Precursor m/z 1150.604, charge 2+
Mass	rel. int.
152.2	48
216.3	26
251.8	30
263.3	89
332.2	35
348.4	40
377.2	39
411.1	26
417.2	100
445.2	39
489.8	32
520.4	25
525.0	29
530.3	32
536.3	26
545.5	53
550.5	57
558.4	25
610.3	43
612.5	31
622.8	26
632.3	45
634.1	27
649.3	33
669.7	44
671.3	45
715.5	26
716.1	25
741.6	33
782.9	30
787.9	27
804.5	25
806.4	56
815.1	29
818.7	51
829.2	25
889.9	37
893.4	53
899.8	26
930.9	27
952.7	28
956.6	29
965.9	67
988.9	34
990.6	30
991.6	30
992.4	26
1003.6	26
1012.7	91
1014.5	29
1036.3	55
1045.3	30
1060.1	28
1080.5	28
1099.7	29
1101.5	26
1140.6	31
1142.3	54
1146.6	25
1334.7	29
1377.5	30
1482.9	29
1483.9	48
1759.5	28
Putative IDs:
  IVLSYIDQVNHTVWSKPGPF 0.90
Elemental formula: C109H162N26O29
Calculated mass: 2299.2001 Da
Explained intensity: 22%
Bonds covered: 7 of 19
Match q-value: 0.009
Protein's organism: Methylorubrum extorquens
Order not fixed by the main ion series: I1-I6, Q8-V13, P17-G18, P19-F20
Assignments: 263.3 (y(2)), 417.2 (y(4)), 545.5 (y(5)), 558.4 (b(5)-H2O), 632.3 (y(6)), 804.5 (b(7)), 806.4 (y(14)++), 818.7 (y(7)), 1003.6 (a(9)), 1014.5 (b(9)-NH3), 1482.9 (b(13))

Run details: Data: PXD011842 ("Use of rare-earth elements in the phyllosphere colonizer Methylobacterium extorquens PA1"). Material from Methylorubrum extorquens PA1 was analysed. The sample: strain: PA1; material: bacterial cells. Enzyme used for proteolysis: trypsin. Acquisition: HCD on Orbitrap Fusion. Expect fragment mass errors of up to 0.5 m/z.